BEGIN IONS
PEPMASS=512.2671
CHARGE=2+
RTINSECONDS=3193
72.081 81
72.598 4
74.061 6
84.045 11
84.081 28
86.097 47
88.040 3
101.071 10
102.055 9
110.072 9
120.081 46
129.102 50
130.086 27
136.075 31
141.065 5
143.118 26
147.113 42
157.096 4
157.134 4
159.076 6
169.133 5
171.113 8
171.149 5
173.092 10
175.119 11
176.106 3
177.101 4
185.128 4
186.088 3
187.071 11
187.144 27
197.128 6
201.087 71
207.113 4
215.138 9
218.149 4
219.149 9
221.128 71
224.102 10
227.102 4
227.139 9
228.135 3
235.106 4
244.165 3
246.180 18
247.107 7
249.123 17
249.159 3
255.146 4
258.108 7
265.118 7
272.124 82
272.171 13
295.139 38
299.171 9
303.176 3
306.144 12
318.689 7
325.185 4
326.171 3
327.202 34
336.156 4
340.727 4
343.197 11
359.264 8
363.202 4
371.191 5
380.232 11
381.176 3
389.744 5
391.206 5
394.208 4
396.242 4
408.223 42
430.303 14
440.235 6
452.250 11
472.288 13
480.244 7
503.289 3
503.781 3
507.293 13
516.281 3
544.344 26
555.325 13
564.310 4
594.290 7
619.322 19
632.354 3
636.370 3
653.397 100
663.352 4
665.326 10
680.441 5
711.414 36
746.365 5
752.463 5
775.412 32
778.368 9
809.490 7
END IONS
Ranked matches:
1) TFGVM(+15.99)SIPR [confident]
Mods: oxidation on M5
Calculated monoisotopic mass: 1022.5219 Da
Cleavages seen: 6 of 8
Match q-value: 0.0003
Source protein: Redoxin family (PBR_0099, D8E0P9)
Species: Segatella baroniae
Measured neutral mass: 1022.520 Da
Explained peaks:
imm(V): 72.08
a2: 221.13
imm(L/I): 86.10
imm(F): 120.08
y7-CH4SO: 711.41
y7: 775.41
y5: 619.32
b2: 249.12
y5-CH4SO: 555.33
y4: 472.29
y2: 272.17
b3: 306.14
y1: 175.12
a1: 74.06
y2-NH3: 255.15
y4-NH3^2: 228.14

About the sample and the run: Sampled organism(s): Segatella baroniae B14. Sample details: strain: B14; material: cells; medium: M2-B. The peptides result from digestion with trypsin. Fragment spectra were generated by HCD and measured on Q Exactive HF.